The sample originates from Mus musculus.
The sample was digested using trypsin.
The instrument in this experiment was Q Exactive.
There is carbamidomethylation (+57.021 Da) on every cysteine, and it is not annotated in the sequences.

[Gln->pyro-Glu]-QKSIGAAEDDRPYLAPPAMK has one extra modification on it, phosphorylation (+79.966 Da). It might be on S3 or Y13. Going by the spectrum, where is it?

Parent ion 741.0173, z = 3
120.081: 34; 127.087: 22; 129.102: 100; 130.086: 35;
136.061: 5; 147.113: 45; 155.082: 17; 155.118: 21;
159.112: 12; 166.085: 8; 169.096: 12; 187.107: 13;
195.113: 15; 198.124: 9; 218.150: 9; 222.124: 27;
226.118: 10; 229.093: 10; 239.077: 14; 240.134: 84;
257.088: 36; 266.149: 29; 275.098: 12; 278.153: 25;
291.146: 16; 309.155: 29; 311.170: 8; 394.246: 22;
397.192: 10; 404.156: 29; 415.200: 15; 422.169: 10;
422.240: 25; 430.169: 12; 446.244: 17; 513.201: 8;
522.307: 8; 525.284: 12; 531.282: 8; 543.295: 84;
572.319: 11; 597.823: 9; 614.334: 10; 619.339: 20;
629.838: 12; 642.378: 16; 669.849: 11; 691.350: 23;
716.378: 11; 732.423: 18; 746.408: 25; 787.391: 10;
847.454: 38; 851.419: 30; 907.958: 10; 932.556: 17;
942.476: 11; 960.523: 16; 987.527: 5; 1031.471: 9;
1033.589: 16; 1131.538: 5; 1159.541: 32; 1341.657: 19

The ions y10^2 at 572.319, y11^2 at 629.838 and y16^2 at 851.419 fit S3 and not Y13. The peptide is [Gln->pyro-Glu]-QKS[Phospho]IGAAEDDRPYLAPPAMK; the site is S3.

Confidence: secure
Peak labels: 129.102 (y1-H2O), 130.086 (y1-NH3), 147.113 (y1), 155.082 (b3-H3PO4^2), 222.124 (b2-H2O), 240.134 (b2), 266.149 (APP internal), 278.153 (y2), 309.155 (b3-H3PO4), 311.170 (b7-H3PO4^2), 397.192 (PPAM internal), 422.240 (b4-H3PO4), 446.244 (y4), 543.295 (y5), 572.319 (y10^2), 614.334 (y6), 629.838 (y11^2), 787.391 (y14^2), 851.419 (y16^2), 907.958 (y17^2), 942.476 (y18-H3PO4^2), 987.527 (y9)